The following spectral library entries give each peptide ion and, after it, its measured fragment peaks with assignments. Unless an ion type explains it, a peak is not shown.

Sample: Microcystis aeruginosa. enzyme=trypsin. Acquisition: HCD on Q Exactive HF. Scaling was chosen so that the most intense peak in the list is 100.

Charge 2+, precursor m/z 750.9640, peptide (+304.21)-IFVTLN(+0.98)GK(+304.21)
305.209	61	intact tag
390.299	20	a1+
418.292	100	b1+
451.315	61	y1+
508.336	67	y2+
537.362	8	a2+
565.362	39	b2+
623.362	32	y3+
636.436	4	a3+
664.434	21	b3+
736.444	7	y4+
747.464	10	b4-H2O+
765.472	8	b4+
837.487	10	y5+
878.550	7	b5+
936.568	7	y6+
993.581	8	b6+
1083.624	10	y7+
Posterior probability: 0.99

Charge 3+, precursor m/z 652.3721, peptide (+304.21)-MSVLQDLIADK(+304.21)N
101.071	15	immonium Q
133.060	17	y1+
157.133	6	int IA-CO
185.128	5	int IA
201.123	10	int DL-CO
229.118	9	int DL
242.150	18	int LQ
244.092	42	int QD
305.210	33	intact tag
357.176	34	int LQD
408.256	7	a1+
436.250	48	b1+
505.270	26	b2-H2O+
523.283	36	b2+
548.330	16	y2-NH3+
565.357	36	y2+
594.358	17	a3+
604.341	27	b3-H2O+
619.369	14	int ADK(+304.21)
622.350	88	b3+
663.356	7	y3-NH3+
680.385	26	y3+
734.394	15	y4-NH3+
735.435	48	b4+
751.422	47	y4+
847.471	4	y5-NH3+
863.494	13	b5+
864.504	20	y5+
961.500	5	b6-NH3+
978.519	100	b6+
1091.602	16	b7+
Posterior probability: 0.99

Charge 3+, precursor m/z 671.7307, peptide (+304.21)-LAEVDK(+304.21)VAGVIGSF
102.055	32	immonium E
166.086	80	y1+
235.107	18	y2-H2O+
253.118	20	y2+
292.128	21	y3-H2O+
305.209	61	intact tag
390.295	6	a1+
418.293	100	b1+
489.327	43	b2+
618.369	28	b3+
632.887	39	b6++
682.419	9	b7++
682.919	10	b7++ isotope
717.937	25	b8++
746.451	61	b9++
795.979	19	b10++
832.461	9	b5+
Posterior probability: 0.99

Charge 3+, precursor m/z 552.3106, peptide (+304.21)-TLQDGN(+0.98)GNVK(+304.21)
101.071	21	immonium Q
230.076	3	int GN(+0.98)G
275.695	2	y2++
287.097	7	int N(+0.98)GN
288.080	2	int DGN(+0.98)
305.209	17	intact tag
345.103	3	int DGN(+0.98)G
357.174	3	int LQD
378.260	2	a1+
386.165	3	int N(+0.98)GNV
406.256	44	b1+
451.315	100	y1+
491.347	9	a2+
501.329	13	b2-H2O+
519.341	29	b2+
550.383	16	y2+
619.403	3	a3+
647.399	18	b3+
664.428	6	y3+
704.421	4	y4-NH3+
721.448	6	y4+
762.425	13	b4+
819.448	7	b5+
893.489	3	y6+
934.471	3	b6+
963.495	3	a7+
991.487	4	b7+
1087.533	2	b8-H2O+
1088.523	2	b8-NH3+
1105.539	4	b8+
Posterior probability: 0.99